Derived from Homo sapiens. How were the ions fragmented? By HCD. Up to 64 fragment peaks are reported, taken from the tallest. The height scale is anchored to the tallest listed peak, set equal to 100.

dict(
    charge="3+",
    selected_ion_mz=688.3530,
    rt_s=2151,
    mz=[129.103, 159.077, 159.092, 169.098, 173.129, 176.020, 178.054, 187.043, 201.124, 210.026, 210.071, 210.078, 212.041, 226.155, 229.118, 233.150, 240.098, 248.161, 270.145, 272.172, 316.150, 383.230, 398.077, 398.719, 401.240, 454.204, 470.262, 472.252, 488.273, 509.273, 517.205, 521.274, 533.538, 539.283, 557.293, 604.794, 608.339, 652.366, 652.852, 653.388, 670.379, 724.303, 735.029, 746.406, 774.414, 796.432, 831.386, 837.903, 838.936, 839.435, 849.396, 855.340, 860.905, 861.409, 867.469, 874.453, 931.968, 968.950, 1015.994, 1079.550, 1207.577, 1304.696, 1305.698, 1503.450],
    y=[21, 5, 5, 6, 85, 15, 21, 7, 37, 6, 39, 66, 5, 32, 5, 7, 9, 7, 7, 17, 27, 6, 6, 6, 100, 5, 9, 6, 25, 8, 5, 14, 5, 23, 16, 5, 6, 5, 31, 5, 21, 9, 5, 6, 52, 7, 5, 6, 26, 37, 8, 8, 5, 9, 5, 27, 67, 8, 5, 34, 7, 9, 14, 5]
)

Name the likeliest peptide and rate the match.
- SLDAEGSVPKPDAPVQAEPR [99%]

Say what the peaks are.
a2 = 173.129, b2 = 201.124, y2 = 272.172, b3 = 316.150, y7++ = 398.719, y4 = 472.252, int. PKPDA = 509.273, y12++ = 652.852, y15++ = 774.414, y7 = 796.432, y16++ = 838.936, y16++ 13C = 839.435, y8 = 867.469, y17++ = 874.453, y18++ = 931.968, y10 = 1079.550, y12 = 1304.696

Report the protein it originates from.
Zinc finger protein 282 (ZNF282, Q9UDV7), residues 236 to 255.

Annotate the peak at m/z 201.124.
mz=201.124; ion=b2; description=the first 2 residues (SL), charge 1+

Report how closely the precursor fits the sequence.
The calculated m/z equals 688.3516; accordingly, the error equals +2.0 ppm.

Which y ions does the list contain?
y2, y4, y7, y8, y10, y12, y15, y16, y17 and y18.